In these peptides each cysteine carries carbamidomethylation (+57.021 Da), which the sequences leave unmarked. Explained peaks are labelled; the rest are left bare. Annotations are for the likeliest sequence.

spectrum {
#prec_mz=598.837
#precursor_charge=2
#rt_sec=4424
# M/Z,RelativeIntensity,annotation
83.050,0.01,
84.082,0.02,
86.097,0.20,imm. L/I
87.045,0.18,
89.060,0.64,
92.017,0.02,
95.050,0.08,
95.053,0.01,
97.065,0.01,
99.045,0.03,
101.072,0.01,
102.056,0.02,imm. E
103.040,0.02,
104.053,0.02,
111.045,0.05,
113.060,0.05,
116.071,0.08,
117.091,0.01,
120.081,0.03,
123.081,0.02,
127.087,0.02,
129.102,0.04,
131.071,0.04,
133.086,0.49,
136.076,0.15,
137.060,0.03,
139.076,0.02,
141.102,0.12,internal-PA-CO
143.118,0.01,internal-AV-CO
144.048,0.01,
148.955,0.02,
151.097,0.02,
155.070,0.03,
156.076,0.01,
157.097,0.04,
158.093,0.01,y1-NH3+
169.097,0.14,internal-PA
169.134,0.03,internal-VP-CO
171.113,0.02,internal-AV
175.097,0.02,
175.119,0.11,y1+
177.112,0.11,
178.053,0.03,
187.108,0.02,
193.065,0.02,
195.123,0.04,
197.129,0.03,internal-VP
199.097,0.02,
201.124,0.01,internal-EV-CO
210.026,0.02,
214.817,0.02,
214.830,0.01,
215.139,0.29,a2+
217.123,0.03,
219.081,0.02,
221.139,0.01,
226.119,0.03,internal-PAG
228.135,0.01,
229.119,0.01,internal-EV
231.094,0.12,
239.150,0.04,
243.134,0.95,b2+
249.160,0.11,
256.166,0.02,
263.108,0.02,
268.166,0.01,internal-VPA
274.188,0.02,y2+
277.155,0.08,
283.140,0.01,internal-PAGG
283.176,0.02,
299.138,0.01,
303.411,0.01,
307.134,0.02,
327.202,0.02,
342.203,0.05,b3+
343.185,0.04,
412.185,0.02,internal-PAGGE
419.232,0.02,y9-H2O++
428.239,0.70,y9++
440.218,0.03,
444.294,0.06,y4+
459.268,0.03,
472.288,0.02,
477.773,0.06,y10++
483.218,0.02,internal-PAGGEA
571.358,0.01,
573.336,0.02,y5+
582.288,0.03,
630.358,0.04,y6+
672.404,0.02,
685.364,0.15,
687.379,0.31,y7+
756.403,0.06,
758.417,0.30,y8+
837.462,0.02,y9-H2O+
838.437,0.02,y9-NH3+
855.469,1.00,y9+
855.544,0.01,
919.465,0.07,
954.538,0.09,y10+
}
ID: LEVPAGGEAVVR
How sure: 99%
Other candidates: none found
Theoretical neutral mass: 1195.6561 Da
Matched intensity: 57%
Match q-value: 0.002
Source protein: Mannosylglycerate hydrolase MGH1-like glycoside hydrolase domain-containing protein (NITINOP_0664, A0A0S4KMP4)
Protein's organism: Candidatus Nitrospira
Precursor neutral mass: 1195.659 Da
Order not fixed by the main ion series: L1-E2, A9-V10

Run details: The specimen is from Candidatus Nitrospira inopinata. Proteolysis: trypsin. How were the spectra acquired? On Q Exactive HF, using HCD.